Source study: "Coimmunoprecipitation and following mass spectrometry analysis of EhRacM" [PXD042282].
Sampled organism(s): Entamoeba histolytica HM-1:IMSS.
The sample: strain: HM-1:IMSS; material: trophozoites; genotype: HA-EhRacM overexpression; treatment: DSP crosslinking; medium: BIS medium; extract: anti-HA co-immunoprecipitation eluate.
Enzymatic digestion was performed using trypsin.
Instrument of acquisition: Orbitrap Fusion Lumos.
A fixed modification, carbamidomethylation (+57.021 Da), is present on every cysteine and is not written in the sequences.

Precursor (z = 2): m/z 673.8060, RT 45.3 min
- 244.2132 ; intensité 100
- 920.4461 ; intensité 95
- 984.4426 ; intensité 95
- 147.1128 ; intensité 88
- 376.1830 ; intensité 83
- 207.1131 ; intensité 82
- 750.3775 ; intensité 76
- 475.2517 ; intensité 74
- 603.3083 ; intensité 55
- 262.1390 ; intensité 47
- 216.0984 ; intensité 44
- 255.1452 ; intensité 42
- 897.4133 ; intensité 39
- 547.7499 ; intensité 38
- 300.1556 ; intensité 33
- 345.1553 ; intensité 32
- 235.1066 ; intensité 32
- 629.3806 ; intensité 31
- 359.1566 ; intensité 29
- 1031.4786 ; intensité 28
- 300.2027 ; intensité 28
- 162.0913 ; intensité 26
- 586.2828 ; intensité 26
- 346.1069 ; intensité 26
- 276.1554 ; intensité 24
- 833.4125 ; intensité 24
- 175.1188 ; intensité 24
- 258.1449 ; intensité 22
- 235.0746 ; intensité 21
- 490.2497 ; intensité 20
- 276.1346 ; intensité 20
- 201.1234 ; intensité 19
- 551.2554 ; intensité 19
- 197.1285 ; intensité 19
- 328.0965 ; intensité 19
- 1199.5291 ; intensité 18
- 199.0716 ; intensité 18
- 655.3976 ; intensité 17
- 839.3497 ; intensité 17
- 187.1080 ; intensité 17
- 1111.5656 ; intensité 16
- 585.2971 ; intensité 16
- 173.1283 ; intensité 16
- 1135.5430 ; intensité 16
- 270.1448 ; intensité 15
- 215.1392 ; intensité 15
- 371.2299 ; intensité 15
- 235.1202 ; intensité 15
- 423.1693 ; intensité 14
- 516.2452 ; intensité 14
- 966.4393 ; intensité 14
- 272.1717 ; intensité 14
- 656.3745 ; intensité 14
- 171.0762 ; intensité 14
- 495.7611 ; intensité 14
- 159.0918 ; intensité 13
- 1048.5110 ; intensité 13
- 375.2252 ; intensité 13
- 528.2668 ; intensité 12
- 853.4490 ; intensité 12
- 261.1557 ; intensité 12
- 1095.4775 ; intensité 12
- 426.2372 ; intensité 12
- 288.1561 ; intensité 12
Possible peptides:
  FSQSM[+15.9949]FQVNDK	99%
Molecular formula: C58H87N15O20S
Precursor mass error: +0.1 ppm
Explained intensity: 58%
Backbone bonds with an ion: 10 of 10
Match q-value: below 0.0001
Neutral mass: 1345.597 Da
Order not fixed by the main ion series: none
Fragment ions: y1 147.1128, a2 207.1131, int SQ 216.0984, int SM[+15.9949] 235.0746, b2 235.1066, y2 262.1390, int FQ 276.1346, b3-H2O 345.1553, y3-NH3 359.1566, y3 376.1830, int M[+15.9949]FQ 423.1693, y4 475.2517, y9-H2O^2 547.7499, y5-H2O 585.2971, y5-NH3 586.2828, y5 603.3083, y6 750.3775, y7-CH4SO 833.4125, y7 897.4133, y8-CH4SO 920.4461, y8-H2O 966.4393, y8 984.4426, y9-CH4SO 1048.5110, y9-NH3 1095.4775, y10-CH4SO 1135.5430, y10 1199.5291